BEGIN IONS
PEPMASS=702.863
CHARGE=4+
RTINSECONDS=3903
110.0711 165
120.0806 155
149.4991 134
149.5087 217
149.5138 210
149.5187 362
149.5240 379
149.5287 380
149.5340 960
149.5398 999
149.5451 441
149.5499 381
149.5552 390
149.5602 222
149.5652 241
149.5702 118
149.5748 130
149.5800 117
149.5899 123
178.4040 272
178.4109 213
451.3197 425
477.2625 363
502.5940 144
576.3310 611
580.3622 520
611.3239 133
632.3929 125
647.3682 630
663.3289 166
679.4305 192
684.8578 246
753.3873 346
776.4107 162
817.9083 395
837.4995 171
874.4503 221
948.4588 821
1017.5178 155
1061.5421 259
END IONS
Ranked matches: no peptide assigned

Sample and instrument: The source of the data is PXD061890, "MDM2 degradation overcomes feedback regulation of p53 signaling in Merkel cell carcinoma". Taxonomy: Homo sapiens. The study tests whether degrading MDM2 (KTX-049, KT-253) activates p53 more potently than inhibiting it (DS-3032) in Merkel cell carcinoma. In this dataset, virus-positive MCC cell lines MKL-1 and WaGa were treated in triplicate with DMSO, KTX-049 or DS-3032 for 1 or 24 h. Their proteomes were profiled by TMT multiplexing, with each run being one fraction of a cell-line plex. The digesting enzyme was trypsin. Setup: Orbitrap Fusion Lumos, HCD.